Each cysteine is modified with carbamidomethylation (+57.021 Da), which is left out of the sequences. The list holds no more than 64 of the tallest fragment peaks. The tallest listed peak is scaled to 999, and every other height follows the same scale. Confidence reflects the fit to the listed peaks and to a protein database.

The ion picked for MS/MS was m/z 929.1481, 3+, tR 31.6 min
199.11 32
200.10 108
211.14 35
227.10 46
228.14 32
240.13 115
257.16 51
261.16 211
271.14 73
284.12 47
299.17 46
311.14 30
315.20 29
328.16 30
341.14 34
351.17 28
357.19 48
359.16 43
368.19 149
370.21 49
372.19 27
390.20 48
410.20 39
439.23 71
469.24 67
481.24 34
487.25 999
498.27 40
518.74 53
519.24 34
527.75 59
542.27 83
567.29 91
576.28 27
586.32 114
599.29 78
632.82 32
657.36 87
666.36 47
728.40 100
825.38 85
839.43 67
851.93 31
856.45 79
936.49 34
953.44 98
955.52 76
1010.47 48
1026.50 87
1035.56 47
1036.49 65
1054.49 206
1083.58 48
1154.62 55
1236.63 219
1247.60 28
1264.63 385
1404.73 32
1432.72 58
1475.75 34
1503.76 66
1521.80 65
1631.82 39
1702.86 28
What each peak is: {"y3": 261.16, "y4": 390.20, "y5": 487.25, "y6": 586.32, "y7": 657.36, "y8": 728.40, "y9": 856.45, "y10": 955.52, "y11": 1083.58, "y12": 1154.62, "y16": 1521.80, "b3": 357.19, "b5": 542.27, "b6": 599.29, "b8": 825.38, "b9": 953.44, "b10": 1054.49, "b10^2+": 527.75, "b11^2+": 576.28, "b12": 1264.63, "b12^2+": 632.82, "b14": 1432.72, "b15": 1503.76, "b16": 1631.82, "b17": 1702.86, "b17^2+": 851.93, "y4-18": 372.19, "y5-18": 469.24, "y9-17": 839.43, "b10-18": 1036.49, "b10-18^2+": 518.74, "b10-17^2+": 519.24, "b12-17": 1247.60, "a10": 1026.50, "a12": 1236.63, "a14": 1404.73, "a15": 1475.75, "int TP": 199.11, "int AQ": 200.10, "int PL": 211.14, "int PE": 227.10, "int QV": 228.14, "int PAA": 240.13, "int AAQ": 271.14, "int GPE": 284.12, "int AQV": 299.17, "int QAQ": 328.16, "int PEGG": 341.14, "int EQT": 359.16, "int PAAQ": 368.19, "int VQAA": 370.21, "int PAAQA": 439.23}
Proposed peptide: RAEGQGPEQTPLPAAQAQVQAAVPEGGK
Reliability: 0.99
Chemical formula: C118H193N37O41; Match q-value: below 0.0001; Protein match: Microtubule associated protein 6 (MAP6, A0ABI7ZTN6); Organism: Felis catus; Neutral mass: 2784.422 Da; Order taken from the database: R1-E3, G4-Q5, P7-E8, P13-A14, G26-K28

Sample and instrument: The origin of the sample is Felis catus. Experimental condition: material: brain tissue; health: healthy. Digestion was done with trypsin. Peptides were fragmented with HCD and the spectra were recorded on Q Exactive HF.